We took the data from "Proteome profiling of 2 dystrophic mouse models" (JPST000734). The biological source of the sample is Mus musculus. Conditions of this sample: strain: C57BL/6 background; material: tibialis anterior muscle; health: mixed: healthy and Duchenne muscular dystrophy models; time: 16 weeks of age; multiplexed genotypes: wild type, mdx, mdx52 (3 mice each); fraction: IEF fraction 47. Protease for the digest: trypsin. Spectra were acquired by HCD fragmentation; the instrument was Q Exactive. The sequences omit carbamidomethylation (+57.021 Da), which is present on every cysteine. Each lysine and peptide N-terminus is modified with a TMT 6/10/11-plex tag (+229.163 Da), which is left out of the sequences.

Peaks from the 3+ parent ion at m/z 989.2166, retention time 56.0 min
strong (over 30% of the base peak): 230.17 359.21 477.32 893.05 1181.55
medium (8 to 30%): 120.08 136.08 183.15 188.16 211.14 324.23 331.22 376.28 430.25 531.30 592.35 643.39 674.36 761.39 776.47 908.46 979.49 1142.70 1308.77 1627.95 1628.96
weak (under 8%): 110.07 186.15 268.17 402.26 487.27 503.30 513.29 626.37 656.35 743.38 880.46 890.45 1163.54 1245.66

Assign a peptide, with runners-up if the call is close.
EATE[+14.0157]SFASDPILYRPVAVALDTK
Assignment confidence: probable, 90%

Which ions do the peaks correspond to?
ion	m/z
immonium F	120.08
immonium Y	136.08
internal PI-CO	183.15
internal PI	211.14
intact tag	230.17
internal PVA	268.17
internal PIL	324.23
a1	331.22
b1	359.21
y1	376.28
a2	402.26
b2	430.25
y2	477.32
a3	503.30
b3-H2O	513.29
b3	531.30
y3	592.35
internal PILYR	643.39
b4-H2O	656.35
b4	674.36
b5-H2O	743.38
b5	761.39
y5	776.47
a6	880.46
b6-H2O	890.45
y14^2+	893.05
b6	908.46
b7	979.49
y9	1142.70
b9-H2O	1163.54
b9	1181.55

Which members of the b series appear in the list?
b1, b2, b3, b4, b5, b6, b7 and b9.

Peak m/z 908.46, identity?
The ion observed at m/z 908.46 is b6. It represents the first 6 residues (EATESF), charge 1+.